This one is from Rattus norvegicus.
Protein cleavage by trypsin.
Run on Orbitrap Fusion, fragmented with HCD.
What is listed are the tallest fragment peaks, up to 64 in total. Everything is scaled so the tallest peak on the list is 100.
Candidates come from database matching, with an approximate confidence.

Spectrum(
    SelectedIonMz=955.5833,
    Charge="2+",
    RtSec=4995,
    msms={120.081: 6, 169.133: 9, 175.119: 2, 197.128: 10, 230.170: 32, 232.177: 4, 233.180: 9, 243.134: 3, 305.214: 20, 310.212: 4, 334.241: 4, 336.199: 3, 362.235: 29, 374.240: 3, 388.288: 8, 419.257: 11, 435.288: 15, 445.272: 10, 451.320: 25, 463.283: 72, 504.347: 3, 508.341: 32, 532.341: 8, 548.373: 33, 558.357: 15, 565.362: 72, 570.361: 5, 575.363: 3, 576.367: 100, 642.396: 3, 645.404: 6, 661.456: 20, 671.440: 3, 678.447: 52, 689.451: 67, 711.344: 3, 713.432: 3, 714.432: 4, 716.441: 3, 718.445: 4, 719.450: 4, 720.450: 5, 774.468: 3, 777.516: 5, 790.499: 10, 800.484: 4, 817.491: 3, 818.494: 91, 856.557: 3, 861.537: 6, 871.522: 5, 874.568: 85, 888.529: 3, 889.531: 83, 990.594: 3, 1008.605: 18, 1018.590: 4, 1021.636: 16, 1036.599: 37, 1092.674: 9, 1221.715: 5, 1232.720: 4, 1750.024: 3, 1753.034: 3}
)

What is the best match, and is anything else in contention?
(tmtpro)-GTLIEAFPVLGGK(tmtpro)
Conf.: near certain, 99%
Other candidates: none found

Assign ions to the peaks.
451.320 [y1+], 508.341 [y2+], 565.362 [y3+], 678.447 [y4+], 777.516 [y5+], 874.568 [y6+], 1021.636 [y7+], 1092.674 [y8+], 1221.715 [y9+], 362.235 [b1+], 463.283 [b2+], 576.367 [b3+], 689.451 [b4+], 818.494 [b5+], 889.531 [b6+], 1036.599 [b7+], 1232.720 [b9+], 445.272 [b2-H2O+], 558.357 [b3-H2O+], 671.440 [b4-H2O+], 800.484 [b5-H2O+], 871.522 [b6-H2O+], 1018.590 [b7-H2O+], 334.241 [a1+], 435.288 [a2+], 548.373 [a3+], 661.456 [a4+], 790.499 [a5+], 861.537 [a6+], 1008.605 [a7+], 169.133 [internal PV-CO], 197.128 [internal PV], 243.134 [internal IE], 310.212 [internal PVL], 120.081 [imm(F)], 305.214 [tag ion]